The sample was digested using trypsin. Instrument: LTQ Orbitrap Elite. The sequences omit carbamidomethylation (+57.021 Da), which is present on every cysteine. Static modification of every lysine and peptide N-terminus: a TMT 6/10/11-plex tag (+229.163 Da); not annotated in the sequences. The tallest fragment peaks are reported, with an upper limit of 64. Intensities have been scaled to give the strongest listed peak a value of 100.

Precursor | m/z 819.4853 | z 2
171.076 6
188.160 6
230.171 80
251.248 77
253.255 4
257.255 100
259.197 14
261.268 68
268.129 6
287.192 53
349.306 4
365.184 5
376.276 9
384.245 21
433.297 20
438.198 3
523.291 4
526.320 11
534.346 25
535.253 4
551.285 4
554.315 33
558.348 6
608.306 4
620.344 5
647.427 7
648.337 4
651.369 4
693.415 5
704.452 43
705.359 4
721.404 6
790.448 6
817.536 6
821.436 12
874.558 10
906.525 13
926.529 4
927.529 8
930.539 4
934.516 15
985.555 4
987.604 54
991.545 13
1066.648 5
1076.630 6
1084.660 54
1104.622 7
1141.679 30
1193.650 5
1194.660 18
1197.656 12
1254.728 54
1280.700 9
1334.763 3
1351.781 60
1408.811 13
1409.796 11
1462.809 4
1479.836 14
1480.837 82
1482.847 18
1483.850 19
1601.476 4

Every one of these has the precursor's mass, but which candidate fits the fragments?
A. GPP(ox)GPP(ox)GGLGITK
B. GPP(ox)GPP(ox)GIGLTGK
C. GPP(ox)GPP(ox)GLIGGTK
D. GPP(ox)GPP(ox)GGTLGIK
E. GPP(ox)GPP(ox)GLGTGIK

GPP(ox)GPP(ox)GIGLTGK, option B.

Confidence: 0.90
Annotation:
y1 +K	376.276
y2 +G	433.297
y3 +T	534.346
y4 +L	647.427
y5 +G	704.452
y6 +I	817.536
y7 +G	874.558
y8 +P(ox)	987.604
y9 +P	1084.660
y10 +G	1141.679
y11 +P(ox)	1254.728
y12 +P	1351.781
b1 +G	287.192
b2 +P	384.245
b4 +P(ox)G	554.315
b5 +P	651.369
b7 +P(ox)G	821.436
b8 +I	934.516
b9 +G	991.545
b10 +L	1104.622
y9-H2O	1066.648
y12-NH3	1334.763
a1	259.197
a4	526.320
a8	906.525
a10	1076.630
int. P(ox)G	171.076
int. PP(ox)G	268.129
int. PP(ox)GP	365.184
int. P(ox)GPP(ox)G	438.198
int. PP(ox)GPP(ox)G	535.253
int. P(ox)GPP(ox)GI	551.285
intact tag	230.171